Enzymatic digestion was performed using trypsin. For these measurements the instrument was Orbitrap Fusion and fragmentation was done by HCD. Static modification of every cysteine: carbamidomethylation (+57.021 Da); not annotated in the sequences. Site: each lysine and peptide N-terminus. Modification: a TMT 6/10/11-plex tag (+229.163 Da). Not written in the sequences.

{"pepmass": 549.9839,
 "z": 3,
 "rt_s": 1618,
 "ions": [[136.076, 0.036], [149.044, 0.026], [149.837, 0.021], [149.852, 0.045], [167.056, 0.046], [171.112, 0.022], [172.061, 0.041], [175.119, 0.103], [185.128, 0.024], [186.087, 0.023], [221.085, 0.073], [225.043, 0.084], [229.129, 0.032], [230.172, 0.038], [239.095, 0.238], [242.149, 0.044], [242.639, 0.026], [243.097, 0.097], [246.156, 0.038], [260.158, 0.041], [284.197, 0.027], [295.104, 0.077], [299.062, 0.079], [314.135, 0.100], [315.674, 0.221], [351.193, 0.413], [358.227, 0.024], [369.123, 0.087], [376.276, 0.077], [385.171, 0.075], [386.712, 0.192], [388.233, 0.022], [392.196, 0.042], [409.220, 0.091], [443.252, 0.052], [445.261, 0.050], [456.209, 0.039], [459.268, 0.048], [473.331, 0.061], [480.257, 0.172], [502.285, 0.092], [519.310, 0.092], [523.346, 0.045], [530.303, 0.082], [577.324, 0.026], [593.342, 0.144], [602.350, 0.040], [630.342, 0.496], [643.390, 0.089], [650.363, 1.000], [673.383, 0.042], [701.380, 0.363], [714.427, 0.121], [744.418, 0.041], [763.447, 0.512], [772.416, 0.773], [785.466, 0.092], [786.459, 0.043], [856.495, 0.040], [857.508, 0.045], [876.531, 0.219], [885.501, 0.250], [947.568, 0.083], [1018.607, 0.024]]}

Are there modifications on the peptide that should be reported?
No, nothing to report.

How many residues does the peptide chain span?
15 residues in total.

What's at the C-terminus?
Arginine [R].

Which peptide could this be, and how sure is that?
GASGQAALLGLAYAR
Estimated probability: 99%
Could also be: none in contention

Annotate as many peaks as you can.
y6 650.363, b7 772.416, y7 763.447, b5 630.342, b6 701.380, b8 885.501, y8 876.531, y4 480.257, y5 593.342, y1 175.119, b4 502.285, y3 409.220, y9 947.568, b3 445.261, a8 857.508, internal GLA 242.149, y3-NH3 392.196, a6 673.383, a7 744.418, y12++ 602.350, y2 246.156, cleaved tag 230.172, imm Y 136.076, y2-NH3 229.129, internal LLG 284.197, y10 1018.607, internal AL 185.128, b2 358.227, internal GQ 186.087, internal LG 171.112

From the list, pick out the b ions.
b2, b3, b4, b5, b6, b7 and b8.

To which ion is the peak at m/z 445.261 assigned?
The peak at m/z 445.261 is b3: the first 3 residues (GAS), charge 1+.

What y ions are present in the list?
y1, y2, y3, y4, y5, y6, y7, y8, y9, y10 and y12.

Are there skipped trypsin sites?
Zero missed sites.